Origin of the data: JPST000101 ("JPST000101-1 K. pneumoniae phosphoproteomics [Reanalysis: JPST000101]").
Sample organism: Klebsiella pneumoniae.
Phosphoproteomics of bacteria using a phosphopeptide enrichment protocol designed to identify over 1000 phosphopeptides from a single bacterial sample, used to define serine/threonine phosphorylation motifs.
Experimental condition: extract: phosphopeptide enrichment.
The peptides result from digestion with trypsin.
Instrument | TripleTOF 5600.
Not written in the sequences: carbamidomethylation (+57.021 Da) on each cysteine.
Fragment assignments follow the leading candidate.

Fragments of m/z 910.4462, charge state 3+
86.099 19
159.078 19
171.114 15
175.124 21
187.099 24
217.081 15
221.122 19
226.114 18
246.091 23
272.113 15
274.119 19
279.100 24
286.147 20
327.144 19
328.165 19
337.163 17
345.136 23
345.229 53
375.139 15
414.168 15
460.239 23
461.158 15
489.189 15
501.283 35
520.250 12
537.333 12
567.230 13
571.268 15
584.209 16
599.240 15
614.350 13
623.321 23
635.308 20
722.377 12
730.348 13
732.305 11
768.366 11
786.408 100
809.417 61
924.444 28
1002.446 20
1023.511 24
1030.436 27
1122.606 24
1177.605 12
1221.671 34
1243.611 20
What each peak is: y7 (809.42) | y3 (345.23) | y11 (1221.67) | y8 (924.44) | y9 (1023.51) | y5 (623.32) | immonium L/I (86.10) | b4-NH3 (461.16) | b7-NH3 (730.35) | y6 (722.38)
Assignment: TFDNGVICASEQSVVVVDSVYDAVR
Confidence in the match: very likely, 90%
Mods: only the fixed ones
Chemical formula: C117H185N31O42S
Theoretical neutral mass: 2728.3014 Da
Bond coverage: 7 of 24
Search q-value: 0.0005
Neutral mass: 2728.317 Da